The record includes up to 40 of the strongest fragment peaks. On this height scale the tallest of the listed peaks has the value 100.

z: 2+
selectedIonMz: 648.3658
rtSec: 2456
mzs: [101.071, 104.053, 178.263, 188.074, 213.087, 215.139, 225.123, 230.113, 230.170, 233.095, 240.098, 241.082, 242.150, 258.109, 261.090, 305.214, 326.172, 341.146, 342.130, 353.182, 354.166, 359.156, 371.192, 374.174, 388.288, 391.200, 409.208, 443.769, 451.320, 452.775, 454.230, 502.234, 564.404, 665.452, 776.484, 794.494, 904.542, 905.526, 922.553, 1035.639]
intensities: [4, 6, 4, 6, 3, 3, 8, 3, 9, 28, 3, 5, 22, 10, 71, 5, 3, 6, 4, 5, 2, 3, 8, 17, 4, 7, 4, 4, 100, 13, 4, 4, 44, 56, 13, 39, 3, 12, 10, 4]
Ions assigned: {"y1": 451.320, "y2": 564.404, "y3": 665.452, "y4": 794.494, "y5": 922.553, "y6": 1035.639, "b2": 261.090, "b3": 374.174, "b4": 502.234, "y4-H2O": 776.484, "y5-H2O": 904.542, "y5-NH3": 905.526, "y5-H2O++": 452.775, "a2": 233.095, "int(TL)": 215.139, "int(QE-CO)": 230.113, "int(QE-H2O)": 240.098, "int(LQ)": 242.150, "int(QE)": 258.109, "int(QET-H2O)": 341.146, "int(LQE-H2O)": 353.182, "int(QET)": 359.156, "int(LQE)": 371.192, "immonium Q": 101.071, "immonium M": 104.053, "intact tag": 305.214}
Hits: {"(ac)-M(ox)ALQETLK(tmtpro)": "50%", "(ac)-M(ox)ALEQTLK(tmtpro)": "25%"}
Precursor neutral mass: 1294.717 Da

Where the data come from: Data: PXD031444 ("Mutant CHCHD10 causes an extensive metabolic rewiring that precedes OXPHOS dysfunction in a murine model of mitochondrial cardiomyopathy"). Taxon: Mus musculus. Sample conditions: material: heart. The proteins had been digested by trypsin. Data were collected with HCD fragmentation on Orbitrap Fusion Lumos.